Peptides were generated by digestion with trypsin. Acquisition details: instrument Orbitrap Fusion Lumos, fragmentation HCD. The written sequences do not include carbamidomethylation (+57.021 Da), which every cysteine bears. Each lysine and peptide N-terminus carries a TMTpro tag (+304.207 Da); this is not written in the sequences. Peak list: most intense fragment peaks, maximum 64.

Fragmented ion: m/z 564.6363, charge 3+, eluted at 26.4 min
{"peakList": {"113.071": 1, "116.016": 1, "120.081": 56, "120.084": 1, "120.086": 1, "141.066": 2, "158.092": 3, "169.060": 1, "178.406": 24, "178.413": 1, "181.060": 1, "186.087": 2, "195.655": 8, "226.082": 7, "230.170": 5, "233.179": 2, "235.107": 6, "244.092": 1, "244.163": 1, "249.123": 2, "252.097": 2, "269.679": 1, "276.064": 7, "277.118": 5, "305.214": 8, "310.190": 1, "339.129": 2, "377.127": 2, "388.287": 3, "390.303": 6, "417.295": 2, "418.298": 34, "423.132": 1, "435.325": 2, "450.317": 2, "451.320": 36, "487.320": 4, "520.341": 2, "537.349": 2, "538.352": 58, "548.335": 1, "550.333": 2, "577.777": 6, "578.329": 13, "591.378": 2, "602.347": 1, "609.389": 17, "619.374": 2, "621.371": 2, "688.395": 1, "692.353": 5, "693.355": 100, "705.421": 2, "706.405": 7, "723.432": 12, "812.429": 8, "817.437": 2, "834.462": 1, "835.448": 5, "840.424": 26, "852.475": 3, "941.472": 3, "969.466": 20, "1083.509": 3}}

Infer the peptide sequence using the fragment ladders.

Precursor m/z = 564.6363, charge = 3+, neutral mass = 1690.887 Da.

y series | from C-terminus | start H2O + H+ (19.018):
y1 451.320: +432.302 = K(+304.21)
y2 538.352: +87.032 = S
y3 609.389: +71.037 = A
y4 723.432: +114.043 = N
y5 852.475: +129.043 = E
Subtract the last y ion from the whole peptide (MH+): 839.42 = a gap, left open

For the b series, read from the N-terminus and start from a proton (1.007):
b1 418.298: +417.291 = L/I with the terminal +304.21
b2 578.329: +160.031 = C(+57.02)
b3 693.355: +115.026 = D
b4 840.424: +147.069 = F
b5 969.466: +129.042 = E
b6 1083.509: +114.043 = N
What is left from the last b ion to MH+ less water: 590.37 = a gap, left open

The assignment is ICDFENASK, and calculation gives its mass as 1690.885 Da. The masses do not tell L from I, so that choice is not read from the ladders.

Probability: 0.99
Peak assignments: 451.320 is y1, 538.352 is y2, 269.679 is y2++, 609.389 is y3, 723.432 is y4, 852.475 is y5, 418.298 is b1, 578.329 is b2, 693.355 is b3, 840.424 is b4, 969.466 is b5, 1083.509 is b6, 520.341 is y2-H2O, 591.378 is y3-H2O, 705.421 is y4-H2O, 706.405 is y4-NH3, 834.462 is y5-H2O, 835.448 is y5-NH3, 390.303 is a1, 550.333 is a2, 812.429 is a4, 941.472 is a5, 158.092 is NA-CO internal, 186.087 is NA internal, 226.082 is EN-H2O internal, 244.092 is EN internal, 249.123 is FE-CO internal, 276.064 is CD internal, 277.118 is FE internal, 423.132 is CDF internal, 120.081 is Imm-F, 305.214 is tag ion